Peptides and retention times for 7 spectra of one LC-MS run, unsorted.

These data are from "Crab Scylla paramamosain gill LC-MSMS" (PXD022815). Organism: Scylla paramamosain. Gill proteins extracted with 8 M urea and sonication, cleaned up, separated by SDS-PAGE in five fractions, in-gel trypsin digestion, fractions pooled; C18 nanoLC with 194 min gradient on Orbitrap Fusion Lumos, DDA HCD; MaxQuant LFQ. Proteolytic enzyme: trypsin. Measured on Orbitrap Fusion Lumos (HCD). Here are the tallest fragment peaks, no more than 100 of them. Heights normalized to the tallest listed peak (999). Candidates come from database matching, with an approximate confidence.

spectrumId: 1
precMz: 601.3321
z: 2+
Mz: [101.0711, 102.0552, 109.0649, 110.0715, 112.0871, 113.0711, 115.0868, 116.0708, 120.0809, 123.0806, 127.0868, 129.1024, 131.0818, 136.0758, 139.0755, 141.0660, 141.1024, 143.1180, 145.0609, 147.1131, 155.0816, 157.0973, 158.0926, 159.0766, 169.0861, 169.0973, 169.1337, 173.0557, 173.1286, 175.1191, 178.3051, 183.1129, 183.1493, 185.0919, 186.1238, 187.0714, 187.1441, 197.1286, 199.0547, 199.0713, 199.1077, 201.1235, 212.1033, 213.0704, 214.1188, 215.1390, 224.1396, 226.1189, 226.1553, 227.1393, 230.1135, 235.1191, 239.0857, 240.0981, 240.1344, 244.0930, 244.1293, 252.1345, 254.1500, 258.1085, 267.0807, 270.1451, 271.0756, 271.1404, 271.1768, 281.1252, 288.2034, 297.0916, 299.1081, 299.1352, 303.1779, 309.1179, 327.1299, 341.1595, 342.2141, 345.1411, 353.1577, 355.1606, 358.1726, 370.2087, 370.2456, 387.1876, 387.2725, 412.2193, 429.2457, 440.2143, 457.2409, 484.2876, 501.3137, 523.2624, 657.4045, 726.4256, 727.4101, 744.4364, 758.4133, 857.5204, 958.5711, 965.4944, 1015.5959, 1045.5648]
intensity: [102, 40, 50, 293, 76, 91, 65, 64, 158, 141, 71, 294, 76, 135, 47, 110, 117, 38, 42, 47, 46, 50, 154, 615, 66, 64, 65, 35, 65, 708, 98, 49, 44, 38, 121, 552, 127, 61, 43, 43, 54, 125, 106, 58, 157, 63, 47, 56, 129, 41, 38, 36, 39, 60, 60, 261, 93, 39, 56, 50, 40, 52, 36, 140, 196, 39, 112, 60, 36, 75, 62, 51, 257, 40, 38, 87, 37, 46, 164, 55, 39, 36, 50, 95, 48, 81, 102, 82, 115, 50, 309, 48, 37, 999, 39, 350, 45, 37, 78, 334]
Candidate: DAGTISGVNVLR
Conf.: firm, 99%
Runners-up: none close
Fragment ions:
* 744.4364 = y7+
* 175.1191 = y1+
* 159.0766 = a2+
* 187.0714 = b2+
* 857.5204 = y8+
* 657.4045 = y6+
* 129.1024 = int(GV-CO)
* 244.0930 = b3+
* 327.1299 = b4-H2O+
* 271.1768 = y2-NH3+
* 358.1726 = int(SGVN)
* 214.1188 = int(VN)
* 158.0926 = y1-NH3+
* 271.1404 = int(GVN)
* 187.1441 = int(TI-CO)
* 201.1235 = int(IS)
* 186.1238 = int(VN-CO)
* 501.3137 = y4+
* 288.2034 = y2+
* 212.1033 = int(AGT-H2O)
* 244.1293 = int(SGV)
* 345.1411 = b4+
* 484.2876 = y4-NH3+
* 440.2143 = b5-H2O+
* 1015.5959 = y10+
* 112.0871 = imm(R-NH3)
* 173.1286 = int(IS-CO)
* 215.1390 = int(TI)
* 197.1286 = int(TI-H2O)
* 226.1189 = int(SGV-H2O)
* 370.2087 = int(GVNV)
* 387.2725 = y3+
* 157.0973 = int(GV)
* 183.1129 = int(IS-H2O)
* 726.4256 = y7-H2O+
* 958.5711 = y9+
* 145.0609 = int(SG)
* 370.2456 = y3-NH3+
* 230.1135 = int(AGT)
* 727.4101 = y7-NH3+
RT (min): 39.4

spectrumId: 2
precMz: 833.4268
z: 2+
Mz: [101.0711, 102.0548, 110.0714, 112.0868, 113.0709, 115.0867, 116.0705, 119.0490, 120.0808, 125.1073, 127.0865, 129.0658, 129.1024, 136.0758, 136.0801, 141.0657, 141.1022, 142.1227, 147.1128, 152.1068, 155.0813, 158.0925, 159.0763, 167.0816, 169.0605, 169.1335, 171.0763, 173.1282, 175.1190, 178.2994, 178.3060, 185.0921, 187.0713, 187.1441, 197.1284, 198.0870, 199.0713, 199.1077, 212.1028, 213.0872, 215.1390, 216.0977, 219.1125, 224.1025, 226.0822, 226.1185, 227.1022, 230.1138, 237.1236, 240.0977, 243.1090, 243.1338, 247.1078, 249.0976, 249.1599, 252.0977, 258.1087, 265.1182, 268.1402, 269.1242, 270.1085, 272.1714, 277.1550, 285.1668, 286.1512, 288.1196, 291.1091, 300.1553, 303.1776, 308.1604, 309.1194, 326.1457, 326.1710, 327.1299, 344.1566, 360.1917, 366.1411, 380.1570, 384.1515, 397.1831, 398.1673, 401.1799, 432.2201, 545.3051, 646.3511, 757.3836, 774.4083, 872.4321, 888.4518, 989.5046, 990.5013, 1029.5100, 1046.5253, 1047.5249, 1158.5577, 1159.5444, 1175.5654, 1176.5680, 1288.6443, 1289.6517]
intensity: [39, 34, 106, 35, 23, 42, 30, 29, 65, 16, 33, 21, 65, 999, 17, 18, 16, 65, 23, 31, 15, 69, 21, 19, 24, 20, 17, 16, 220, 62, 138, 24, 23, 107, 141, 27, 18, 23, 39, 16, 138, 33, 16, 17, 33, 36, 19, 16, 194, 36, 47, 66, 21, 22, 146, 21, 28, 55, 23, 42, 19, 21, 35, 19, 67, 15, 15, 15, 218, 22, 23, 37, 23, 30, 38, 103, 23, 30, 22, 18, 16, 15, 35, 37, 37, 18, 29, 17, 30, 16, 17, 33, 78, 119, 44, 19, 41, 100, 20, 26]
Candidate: LTYLEGTNQTLEQR
Conf.: firm, 99%
Runners-up: none close
Fragment ions:
* 136.0758 = imm(Y)
* 175.1190 = y1+
* 303.1776 = y2+
* 237.1236 = int(TY-CO)
* 249.1599 = int(YL-CO)
* 197.1284 = b2-H2O+
* 215.1390 = b2+
* 187.1441 = a2+
* 360.1917 = b3-H2O+
* 1046.5253 = y9+
* 158.0925 = y1-NH3+
* 286.1512 = y2-NH3+
* 243.1338 = int(LE)
* 265.1182 = int(TY)
* 243.1090 = int(NQ)
* 1175.5654 = y10+
* 101.0711 = imm(Q)
* 212.1028 = int(QT-H2O)
* 344.1566 = int(TNQ)
* 326.1457 = int(TNQ-H2O)
* 646.3511 = y5+
* 545.3051 = y4+
* 240.0977 = int(EQ-H2O)
* 432.2201 = y3+
* 277.1550 = int(YL)
* 112.0868 = imm(R-NH3)
* 102.0548 = imm(E)
* 216.0977 = int(TN)
* 888.4518 = y7+
* 774.4083 = y6+
* 258.1087 = int(EQ)
* 198.0870 = int(TN-H2O)
* 1289.6517 = y11+ M+1
* 169.0605 = int(EG-H2O)
* 187.0713 = int(EG)
* 247.1078 = int(TY-H2O)
* 159.0763 = int(GT)
* 1288.6443 = y11+
* 270.1085 = int(EGT-H2O)
* 285.1668 = y2-H2O+
* 757.3836 = y6-NH3+
* 141.0657 = int(GT-H2O)
* 990.5013 = y8+ M+1
* 989.5046 = y8+
* 230.1138 = int(QT)
* 300.1553 = int(LEG)
* 401.1799 = int(GTNQ)
* 288.1196 = int(EGT)
RT (min): 35.0

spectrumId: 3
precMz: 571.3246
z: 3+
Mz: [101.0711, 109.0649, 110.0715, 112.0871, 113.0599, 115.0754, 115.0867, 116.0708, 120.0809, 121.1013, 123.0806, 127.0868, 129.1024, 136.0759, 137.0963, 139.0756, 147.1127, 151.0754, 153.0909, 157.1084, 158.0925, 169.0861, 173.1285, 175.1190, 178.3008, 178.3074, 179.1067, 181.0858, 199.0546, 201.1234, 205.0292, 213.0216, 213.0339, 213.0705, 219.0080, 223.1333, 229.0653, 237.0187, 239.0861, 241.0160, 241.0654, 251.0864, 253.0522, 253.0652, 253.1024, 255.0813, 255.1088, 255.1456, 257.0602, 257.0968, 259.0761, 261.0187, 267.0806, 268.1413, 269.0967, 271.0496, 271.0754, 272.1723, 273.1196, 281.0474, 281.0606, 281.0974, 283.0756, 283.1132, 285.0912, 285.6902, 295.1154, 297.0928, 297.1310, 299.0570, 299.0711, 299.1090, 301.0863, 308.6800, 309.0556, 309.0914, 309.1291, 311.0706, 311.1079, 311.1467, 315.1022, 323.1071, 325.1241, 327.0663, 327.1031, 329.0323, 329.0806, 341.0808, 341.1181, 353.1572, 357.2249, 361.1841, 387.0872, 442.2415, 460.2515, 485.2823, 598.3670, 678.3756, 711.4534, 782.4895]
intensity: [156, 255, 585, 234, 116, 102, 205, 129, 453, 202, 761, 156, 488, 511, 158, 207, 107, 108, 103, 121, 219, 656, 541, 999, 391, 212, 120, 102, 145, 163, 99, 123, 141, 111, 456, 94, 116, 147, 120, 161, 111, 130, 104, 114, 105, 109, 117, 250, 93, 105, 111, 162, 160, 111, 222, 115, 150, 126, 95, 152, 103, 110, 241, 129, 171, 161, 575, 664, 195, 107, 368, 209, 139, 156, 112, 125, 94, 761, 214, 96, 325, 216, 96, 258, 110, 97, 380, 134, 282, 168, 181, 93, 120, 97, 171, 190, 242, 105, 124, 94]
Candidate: SLRQILAQADRVADR
Conf.: firm, 99%
Runners-up: none close
Fragment ions:
* 175.1190 = y1+
* 173.1285 = a2+
* 598.3670 = b5+
* 112.0871 = imm(R-NH3)
* 158.0925 = y1-NH3+
* 485.2823 = b4+
* 357.2249 = b3+
* 460.2515 = y4+
* 201.1234 = b2+
* 308.6800 = y5++
* 101.0711 = imm(Q)
* 711.4534 = b6+
* 157.1084 = y1-H2O+
* 678.3756 = y12++
* 442.2415 = y4-H2O+
* 273.1196 = y2-NH3+
* 782.4895 = b7+
* 361.1841 = y3+
RT (min): 38.3

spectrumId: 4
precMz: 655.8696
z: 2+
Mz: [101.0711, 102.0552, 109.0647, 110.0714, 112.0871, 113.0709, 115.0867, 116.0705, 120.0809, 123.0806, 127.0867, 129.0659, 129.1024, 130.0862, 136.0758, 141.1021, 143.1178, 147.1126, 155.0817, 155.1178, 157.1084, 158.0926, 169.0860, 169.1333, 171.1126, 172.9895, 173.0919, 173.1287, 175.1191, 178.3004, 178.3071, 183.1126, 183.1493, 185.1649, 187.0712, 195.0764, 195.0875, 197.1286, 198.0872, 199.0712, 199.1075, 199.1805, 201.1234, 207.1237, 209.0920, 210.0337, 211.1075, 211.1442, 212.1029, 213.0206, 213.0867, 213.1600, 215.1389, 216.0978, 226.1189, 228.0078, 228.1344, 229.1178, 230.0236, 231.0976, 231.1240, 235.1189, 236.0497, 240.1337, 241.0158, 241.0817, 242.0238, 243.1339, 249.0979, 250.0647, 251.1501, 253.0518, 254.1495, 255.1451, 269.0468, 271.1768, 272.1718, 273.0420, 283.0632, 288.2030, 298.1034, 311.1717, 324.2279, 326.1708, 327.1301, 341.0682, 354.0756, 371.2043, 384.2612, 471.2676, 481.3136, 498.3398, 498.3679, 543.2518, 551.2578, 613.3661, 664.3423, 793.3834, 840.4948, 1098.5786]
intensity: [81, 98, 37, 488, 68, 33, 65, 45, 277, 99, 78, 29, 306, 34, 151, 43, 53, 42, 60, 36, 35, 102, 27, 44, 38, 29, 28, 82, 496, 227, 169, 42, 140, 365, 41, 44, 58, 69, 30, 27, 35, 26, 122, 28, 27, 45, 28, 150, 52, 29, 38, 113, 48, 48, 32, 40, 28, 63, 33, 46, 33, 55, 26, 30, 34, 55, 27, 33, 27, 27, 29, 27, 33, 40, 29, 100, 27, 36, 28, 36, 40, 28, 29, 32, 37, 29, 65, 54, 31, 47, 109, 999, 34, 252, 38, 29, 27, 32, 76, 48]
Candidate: IVEEGGIDPLLR
Conf.: firm, 98%
Runners-up: none close
Fragment ions:
* 498.3398 = y4+
* 175.1191 = y1+
* 185.1649 = a2+
* 213.1600 = b2+
* 481.3136 = y4-NH3+
* 158.0926 = y1-NH3+
* 271.1768 = y2-NH3+
* 102.0552 = imm(E)
* 840.4948 = y8+
* 112.0871 = imm(R-NH3)
* 1098.5786 = y10+
* 288.2030 = y2+
* 157.1084 = y1-H2O+
* 326.1708 = int(IDP)
* 384.2612 = y3-NH3+
* 613.3661 = y5+
* 324.2279 = int(PLL)
* 228.1344 = int(GGI)
RT (min): 46.2

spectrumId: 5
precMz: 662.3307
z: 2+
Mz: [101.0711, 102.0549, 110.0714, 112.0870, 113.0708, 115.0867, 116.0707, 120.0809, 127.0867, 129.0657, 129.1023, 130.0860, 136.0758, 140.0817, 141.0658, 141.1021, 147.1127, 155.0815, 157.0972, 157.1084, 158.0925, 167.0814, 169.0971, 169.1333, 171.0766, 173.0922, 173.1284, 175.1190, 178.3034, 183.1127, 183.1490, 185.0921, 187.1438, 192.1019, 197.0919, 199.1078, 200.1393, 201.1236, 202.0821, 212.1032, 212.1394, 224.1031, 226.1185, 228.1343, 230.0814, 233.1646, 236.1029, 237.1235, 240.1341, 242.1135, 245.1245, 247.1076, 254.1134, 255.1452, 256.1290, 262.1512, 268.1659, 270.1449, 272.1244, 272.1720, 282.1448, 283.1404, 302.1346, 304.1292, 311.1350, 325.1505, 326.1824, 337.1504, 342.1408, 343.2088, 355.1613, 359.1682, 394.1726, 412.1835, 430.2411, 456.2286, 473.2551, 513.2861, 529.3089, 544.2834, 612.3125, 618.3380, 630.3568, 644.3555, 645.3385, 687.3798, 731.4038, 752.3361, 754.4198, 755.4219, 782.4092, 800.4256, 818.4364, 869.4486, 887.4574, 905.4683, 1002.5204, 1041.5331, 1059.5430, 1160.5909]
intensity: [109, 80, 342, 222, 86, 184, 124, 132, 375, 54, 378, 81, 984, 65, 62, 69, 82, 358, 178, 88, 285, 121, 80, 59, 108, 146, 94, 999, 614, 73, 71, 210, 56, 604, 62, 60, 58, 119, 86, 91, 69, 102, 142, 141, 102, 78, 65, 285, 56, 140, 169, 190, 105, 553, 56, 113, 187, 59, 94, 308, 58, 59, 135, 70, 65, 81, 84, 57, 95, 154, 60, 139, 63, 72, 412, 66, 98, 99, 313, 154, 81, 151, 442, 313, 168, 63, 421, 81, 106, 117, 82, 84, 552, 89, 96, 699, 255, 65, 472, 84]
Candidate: YTGPSSTTVSAPR
Conf.: firm, 99%
Runners-up: none close
Fragment ions:
* 175.1190 = y1+
* 136.0758 = imm(Y)
* 905.4683 = y9+
* 255.1452 = y2-NH3+
* 818.4364 = y8+
* 1059.5430 = y11+
* 630.3568 = y6+
* 731.4038 = y7+
* 430.2411 = y4+
* 127.0867 = int(GP-CO)
* 155.0815 = int(GP)
* 529.3089 = y5+
* 272.1720 = y2+
* 237.1235 = a2+
* 158.0925 = y1-NH3+
* 1002.5204 = y10+
* 112.0870 = imm(R-NH3)
* 185.0921 = int(PS)
* 247.1076 = b2-H2O+
* 157.0972 = int(PS-CO)
* 343.2088 = y3+
* 242.1135 = int(GPS)
* 167.0814 = int(PS-H2O)
* 201.1236 = int(TV)
* 254.1134 = int(PSS-H2O)
* 224.1031 = int(GPS-H2O)
* 887.4574 = y9-H2O+
* 173.1284 = int(TV-CO)
* 272.1244 = int(PSS)
* 157.1084 = y1-H2O+
* 326.1824 = y3-NH3+
* 800.4256 = y8-H2O+
* 1160.5909 = y12+
* 169.0971 = int(AP)
* 183.1127 = int(TV-H2O)
* 304.1292 = b3-H2O+
* 141.1021 = int(AP-CO)
* 1041.5331 = y11-H2O+
* 256.1290 = int(TGP)
RT (min): 20.2

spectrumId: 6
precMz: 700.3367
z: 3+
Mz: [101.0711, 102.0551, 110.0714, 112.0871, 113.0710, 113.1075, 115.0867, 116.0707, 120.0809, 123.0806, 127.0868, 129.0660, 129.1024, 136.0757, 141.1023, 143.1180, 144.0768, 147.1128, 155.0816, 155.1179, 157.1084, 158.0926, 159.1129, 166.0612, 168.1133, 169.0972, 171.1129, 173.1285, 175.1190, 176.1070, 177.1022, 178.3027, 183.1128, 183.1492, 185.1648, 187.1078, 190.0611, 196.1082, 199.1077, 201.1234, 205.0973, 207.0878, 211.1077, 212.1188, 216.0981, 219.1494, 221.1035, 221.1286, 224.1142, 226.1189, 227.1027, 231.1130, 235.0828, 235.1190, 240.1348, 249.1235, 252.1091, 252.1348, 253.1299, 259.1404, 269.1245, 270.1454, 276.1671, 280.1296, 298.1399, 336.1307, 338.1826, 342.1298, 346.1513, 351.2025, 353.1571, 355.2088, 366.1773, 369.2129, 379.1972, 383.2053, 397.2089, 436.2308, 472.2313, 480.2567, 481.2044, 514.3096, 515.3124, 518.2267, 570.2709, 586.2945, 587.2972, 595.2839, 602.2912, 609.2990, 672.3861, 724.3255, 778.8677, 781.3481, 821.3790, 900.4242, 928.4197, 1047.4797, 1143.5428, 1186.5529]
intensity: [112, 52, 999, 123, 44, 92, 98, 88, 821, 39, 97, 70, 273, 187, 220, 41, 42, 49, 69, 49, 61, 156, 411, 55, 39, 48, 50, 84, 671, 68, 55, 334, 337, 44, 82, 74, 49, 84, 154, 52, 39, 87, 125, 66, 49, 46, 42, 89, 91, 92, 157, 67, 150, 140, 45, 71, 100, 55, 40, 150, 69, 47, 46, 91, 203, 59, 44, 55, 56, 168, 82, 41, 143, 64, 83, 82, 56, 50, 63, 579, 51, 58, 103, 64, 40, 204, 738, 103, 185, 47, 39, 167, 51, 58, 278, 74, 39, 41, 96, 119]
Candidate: [Gln->pyro-Glu]-QVSVFTNHPERPEDGFTR
Conf.: firm, 99%
Runners-up: none close
Fragment ions:
* 110.0714 = imm(H)
* 120.0809 = imm(F)
* 175.1190 = y1+
* 480.2567 = y4+
* 159.1129 = int(VS-CO)
* 183.1128 = a2+
* 821.3790 = y7+
* 298.1399 = b3+
* 602.2912 = y10++
* 724.3255 = y6+
* 227.1027 = int(PE)
* 158.0926 = y1-NH3+
* 199.1077 = int(PE-CO)
* 259.1404 = y2-NH3+
* 235.1190 = int(HP)
* 211.1077 = b2+
* 112.0871 = imm(R-NH3)
* 1186.5529 = y10-NH3+
* 101.0711 = imm(Q)
* 595.2839 = y5+
* 252.1091 = int(NH)
* 224.1142 = int(NH-CO)
* 280.1296 = b3-H2O+
* 221.1286 = int(FT-CO)
* 379.1972 = b4-H2O+
* 353.1571 = int(TNH)
* 383.2053 = int(PER)
* 187.1078 = int(VS)
* 249.1235 = int(FT)
* 231.1130 = int(FT-H2O)
* 212.1188 = y3++
* 369.2129 = a4+
* 157.1084 = y1-H2O+
* 397.2089 = b4+
* 177.1022 = int(GF-CO)
* 342.1298 = int(PED)
* 102.0551 = imm(E)
* 216.0981 = int(TN)
* 169.0972 = int(VS-H2O)
* 270.1454 = a3+
* 609.2990 = int(PERPE)
* 276.1671 = y2+
* 205.0973 = int(GF)
RT (min): 40.7

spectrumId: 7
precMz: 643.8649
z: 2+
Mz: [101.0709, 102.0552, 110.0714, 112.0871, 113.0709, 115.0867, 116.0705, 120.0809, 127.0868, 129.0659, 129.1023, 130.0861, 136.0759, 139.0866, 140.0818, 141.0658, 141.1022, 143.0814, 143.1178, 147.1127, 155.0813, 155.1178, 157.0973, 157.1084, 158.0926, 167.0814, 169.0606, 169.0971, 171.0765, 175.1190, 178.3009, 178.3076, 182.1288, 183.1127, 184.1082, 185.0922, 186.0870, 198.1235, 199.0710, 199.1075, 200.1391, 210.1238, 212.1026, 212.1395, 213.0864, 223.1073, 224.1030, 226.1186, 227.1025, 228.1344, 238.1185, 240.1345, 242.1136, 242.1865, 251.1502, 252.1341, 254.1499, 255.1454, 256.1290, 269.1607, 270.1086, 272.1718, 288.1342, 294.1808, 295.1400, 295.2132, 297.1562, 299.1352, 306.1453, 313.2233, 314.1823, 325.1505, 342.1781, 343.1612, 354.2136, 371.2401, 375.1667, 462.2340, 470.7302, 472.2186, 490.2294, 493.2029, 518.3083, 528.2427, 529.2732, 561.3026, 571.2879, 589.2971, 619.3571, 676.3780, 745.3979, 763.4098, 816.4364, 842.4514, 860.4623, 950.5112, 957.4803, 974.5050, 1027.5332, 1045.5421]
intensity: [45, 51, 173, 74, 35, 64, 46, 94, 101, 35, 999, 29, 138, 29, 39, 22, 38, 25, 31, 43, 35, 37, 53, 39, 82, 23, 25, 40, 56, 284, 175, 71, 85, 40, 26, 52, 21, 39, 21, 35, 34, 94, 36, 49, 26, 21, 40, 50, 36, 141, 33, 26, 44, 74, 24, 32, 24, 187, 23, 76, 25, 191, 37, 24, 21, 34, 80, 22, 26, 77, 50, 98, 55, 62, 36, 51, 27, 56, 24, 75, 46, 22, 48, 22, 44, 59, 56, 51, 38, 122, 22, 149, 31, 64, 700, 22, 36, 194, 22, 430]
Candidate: IKANPSGTFVPR
Conf.: firm, 99%
Runners-up: none close
Fragment ions:
* 860.4623 = y8+
* 1045.5421 = y10+
* 175.1190 = y1+
* 974.5050 = y9+
* 272.1718 = y2+
* 255.1454 = y2-NH3+
* 763.4098 = y7+
* 676.3780 = y6+
* 120.0809 = imm(F)
* 158.0926 = y1-NH3+
* 313.2233 = b3+
* 112.0871 = imm(R-NH3)
* 242.1865 = b2+
* 842.4514 = y8-H2O+
* 343.1612 = int(PSGT)
* 371.2401 = y3+
* 589.2971 = int(PSGTFV)
* 314.1823 = int(KAN)
* 518.3083 = y4+
* 490.2294 = int(PSGTF)
* 242.1136 = int(PSG)
* 224.1030 = int(PSG-H2O)
* 157.1084 = y1-H2O+
* 619.3571 = y5+
* 288.1342 = int(GTF-H2O)
* 354.2136 = y3-NH3+
* 957.4803 = y9-NH3+
* 295.2132 = b3-H2O+
* 306.1453 = int(GTF)
* 1027.5332 = y10-H2O+
* 745.3979 = y7-H2O+
* 299.1352 = int(NPS)
RT (min): 21.1